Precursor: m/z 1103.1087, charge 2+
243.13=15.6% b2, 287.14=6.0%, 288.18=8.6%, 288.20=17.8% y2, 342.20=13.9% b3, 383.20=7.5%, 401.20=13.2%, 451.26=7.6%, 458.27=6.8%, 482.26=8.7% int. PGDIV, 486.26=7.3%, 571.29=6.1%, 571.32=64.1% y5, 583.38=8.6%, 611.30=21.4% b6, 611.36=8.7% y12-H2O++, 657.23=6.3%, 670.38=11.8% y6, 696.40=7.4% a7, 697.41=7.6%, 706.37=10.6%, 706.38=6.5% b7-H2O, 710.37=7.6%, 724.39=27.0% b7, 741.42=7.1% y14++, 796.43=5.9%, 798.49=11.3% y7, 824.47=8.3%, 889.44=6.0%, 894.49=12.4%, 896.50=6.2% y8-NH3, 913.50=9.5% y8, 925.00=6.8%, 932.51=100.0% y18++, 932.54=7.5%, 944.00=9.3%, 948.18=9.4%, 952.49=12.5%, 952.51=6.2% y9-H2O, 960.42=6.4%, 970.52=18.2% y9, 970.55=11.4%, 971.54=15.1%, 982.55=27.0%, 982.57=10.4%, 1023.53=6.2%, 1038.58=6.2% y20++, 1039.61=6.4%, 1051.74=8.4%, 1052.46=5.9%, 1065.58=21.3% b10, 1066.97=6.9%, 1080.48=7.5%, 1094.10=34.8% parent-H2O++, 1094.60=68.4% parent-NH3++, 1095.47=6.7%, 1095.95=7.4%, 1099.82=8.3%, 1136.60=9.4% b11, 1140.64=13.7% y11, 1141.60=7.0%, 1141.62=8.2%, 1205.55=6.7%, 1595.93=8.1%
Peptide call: ELVPGDIVE(me)VAVGDKVPADIR
Certainty: 0.80
Also possible: something else (0.20)
Observed mass: 2204.203 Da

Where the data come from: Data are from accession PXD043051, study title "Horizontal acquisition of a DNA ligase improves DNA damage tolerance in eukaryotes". In terms of species, the sample is from Adineta vaga. The sample: material: whole animal soluble protein extract. The protease used was trypsin. Analysis was carried out on timsTOF Pro.